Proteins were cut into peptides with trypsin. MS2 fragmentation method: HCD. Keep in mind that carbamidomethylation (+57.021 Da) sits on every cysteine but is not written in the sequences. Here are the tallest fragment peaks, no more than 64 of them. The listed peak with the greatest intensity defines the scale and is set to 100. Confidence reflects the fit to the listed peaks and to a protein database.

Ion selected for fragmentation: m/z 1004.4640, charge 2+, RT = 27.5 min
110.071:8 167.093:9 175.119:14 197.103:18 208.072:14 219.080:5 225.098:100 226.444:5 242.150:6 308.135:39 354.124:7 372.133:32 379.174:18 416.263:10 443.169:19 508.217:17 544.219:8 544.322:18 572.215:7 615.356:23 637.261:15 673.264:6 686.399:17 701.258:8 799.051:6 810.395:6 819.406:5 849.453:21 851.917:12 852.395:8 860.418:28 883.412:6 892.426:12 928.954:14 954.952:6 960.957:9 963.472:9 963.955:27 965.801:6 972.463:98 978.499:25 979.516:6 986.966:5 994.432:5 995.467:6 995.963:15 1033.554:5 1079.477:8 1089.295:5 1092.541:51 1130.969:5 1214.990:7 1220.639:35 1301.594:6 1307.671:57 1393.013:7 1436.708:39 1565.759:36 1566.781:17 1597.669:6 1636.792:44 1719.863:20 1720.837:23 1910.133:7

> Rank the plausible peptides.
SHM(+15.99)AEESKNEYAAQLQR - secure

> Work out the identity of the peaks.
| m/z | ion |
|---|---|
| 225.098 | b(2)+ |
| 972.463 | p-CH4SO++ |
| 1307.671 | y(11)+ |
| 1092.541 | y(9)+ |
| 1636.792 | y(14)+ |
| 1436.708 | y(12)+ |
| 308.135 | b(3)-CH4SO+ |
| 1565.759 | y(13)+ |
| 1220.639 | y(10)+ |
| 372.133 | b(3)+ |
| 860.418 | y(15)-CH4SO++ |
| 978.499 | y(8)+ |
| 615.356 | y(5)+ |
| 849.453 | y(7)+ |
| 443.169 | b(4)+ |
| 197.103 | a(2)+ |
| 544.322 | y(4)+ |
| 379.174 | b(4)-CH4SO+ |
| 508.217 | b(5)-CH4SO+ |
| 686.399 | y(6)+ |
| 995.963 | p-NH3++ |
| 637.261 | b(6)-CH4SO+ |
| 175.119 | y(1)+ |
| 928.954 | y(16)-CH4SO++ |
| 892.426 | y(15)++ |
| 416.263 | y(3)+ |
| 960.957 | y(16)++ |
| 110.071 | imm H |
| 701.258 | b(6)+ |
| 544.219 | a(5)+ |
| 354.124 | b(3)-H2O+ |
| 572.215 | b(5)+ |
| 242.150 | int. QL |
| 810.395 | y(14)-NH3++ |
| 883.412 | y(15)-H2O++ |
| 995.467 | p-H2O++ |
| 673.264 | a(6)+ |
| 219.080 | int. M(+15.99)A |

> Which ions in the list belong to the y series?
y1, y3, y4, y5, y6, y7, y8, y9, y10, y11, y12, y13, y14, y15 and y16.